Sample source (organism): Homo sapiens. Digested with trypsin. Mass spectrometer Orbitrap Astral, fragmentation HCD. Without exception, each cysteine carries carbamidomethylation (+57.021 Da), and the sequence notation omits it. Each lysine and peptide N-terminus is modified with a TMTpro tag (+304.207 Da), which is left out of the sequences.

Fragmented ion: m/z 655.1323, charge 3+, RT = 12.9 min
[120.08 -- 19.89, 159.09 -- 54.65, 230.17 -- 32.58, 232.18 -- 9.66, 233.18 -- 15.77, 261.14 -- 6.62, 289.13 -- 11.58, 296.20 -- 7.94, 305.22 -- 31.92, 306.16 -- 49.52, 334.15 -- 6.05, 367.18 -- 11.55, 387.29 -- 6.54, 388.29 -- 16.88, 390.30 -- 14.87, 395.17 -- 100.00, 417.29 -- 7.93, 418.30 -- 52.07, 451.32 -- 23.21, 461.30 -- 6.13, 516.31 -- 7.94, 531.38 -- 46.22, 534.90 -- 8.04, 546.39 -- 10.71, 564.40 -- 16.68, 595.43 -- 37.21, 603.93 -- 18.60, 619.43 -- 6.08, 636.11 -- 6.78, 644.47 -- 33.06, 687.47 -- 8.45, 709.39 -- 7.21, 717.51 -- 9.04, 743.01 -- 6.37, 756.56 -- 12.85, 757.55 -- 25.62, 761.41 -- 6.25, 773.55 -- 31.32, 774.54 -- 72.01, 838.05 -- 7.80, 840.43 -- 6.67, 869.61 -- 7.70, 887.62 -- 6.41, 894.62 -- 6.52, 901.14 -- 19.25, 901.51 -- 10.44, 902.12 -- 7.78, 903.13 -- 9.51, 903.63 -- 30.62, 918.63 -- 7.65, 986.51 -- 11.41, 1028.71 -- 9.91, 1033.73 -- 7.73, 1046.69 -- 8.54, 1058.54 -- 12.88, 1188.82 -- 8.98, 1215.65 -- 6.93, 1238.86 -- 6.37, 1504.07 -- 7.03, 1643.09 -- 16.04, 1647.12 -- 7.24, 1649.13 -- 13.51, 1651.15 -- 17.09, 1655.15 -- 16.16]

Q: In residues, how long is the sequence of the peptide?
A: 9 residues in total.

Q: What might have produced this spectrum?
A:
* IILLKPIIK (almost certain)

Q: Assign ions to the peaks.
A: 774.54 -> y4; 418.30 -> b1; 531.38 -> b2; 595.43 -> b5 2+; 644.47 -> b3; 305.22 -> tag ion; 773.55 -> y8 2+; 757.55 -> b4; 451.32 -> y1; 603.93 -> y5 2+; 564.40 -> y2; 390.30 -> a1; 546.39 -> y2-H2O

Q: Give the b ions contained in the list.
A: b1, b2, b3, b4 and b5.

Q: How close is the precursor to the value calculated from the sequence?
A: From the calculated m/z, 655.1336, an error of -2.0 ppm follows.